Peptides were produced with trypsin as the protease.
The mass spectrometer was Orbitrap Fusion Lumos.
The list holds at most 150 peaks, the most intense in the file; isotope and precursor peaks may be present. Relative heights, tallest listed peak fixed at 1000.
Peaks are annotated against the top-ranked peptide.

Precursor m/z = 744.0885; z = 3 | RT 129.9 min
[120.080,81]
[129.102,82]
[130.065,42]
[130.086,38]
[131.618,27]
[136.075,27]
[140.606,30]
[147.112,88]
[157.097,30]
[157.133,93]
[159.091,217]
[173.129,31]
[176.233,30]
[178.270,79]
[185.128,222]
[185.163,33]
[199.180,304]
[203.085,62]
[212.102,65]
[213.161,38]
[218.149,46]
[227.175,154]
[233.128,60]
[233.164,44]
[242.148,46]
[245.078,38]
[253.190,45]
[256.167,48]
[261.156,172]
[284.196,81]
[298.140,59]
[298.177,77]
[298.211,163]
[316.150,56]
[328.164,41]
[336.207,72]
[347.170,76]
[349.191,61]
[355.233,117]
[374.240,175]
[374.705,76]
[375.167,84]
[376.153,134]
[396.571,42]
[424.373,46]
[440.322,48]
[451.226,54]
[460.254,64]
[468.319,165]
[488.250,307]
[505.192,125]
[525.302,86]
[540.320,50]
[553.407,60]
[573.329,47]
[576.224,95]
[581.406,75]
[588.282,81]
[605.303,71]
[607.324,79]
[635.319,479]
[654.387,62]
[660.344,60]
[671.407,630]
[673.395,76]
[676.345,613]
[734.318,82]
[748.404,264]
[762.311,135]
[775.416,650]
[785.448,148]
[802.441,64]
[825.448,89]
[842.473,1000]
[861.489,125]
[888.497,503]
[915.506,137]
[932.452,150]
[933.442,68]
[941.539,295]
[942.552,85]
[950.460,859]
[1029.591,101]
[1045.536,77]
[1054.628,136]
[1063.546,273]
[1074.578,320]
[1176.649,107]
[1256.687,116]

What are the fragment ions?
120.080 immonium F, 129.102 y1-H2O, 130.086 y1-NH3, 136.075 immonium Y, 147.112 y1, 199.180 a2, 212.102 PGG internal, 227.175 b2, 261.156 y2, 298.140 LSD-H2O internal, 298.177 PSL internal, 316.150 LSD internal, 336.207 y6^2, 374.240 y3, 375.167 PGGY internal, 488.250 PGGYL internal, 525.302 PSLLN internal, 635.319 PGGYLF internal, 654.387 y6-NH3, 671.407 y6, 785.448 y7, 825.448 y8-NH3, 842.473 y8, 861.489 b8, 941.539 y9, 1054.628 y10, 1256.687 y12

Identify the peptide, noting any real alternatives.
1. LLPGGYLFLSDLVGNPSLLNK - 98%

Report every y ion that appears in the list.
y1, y2, y3, y6, y7, y8, y9, y10 and y12.

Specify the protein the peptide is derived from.
PurR: transcription regulator associated with purine metabolism (purR_1, A0A380DJ37), residues 97 to 117; the same sequence is also encoded elsewhere (other genes: 2).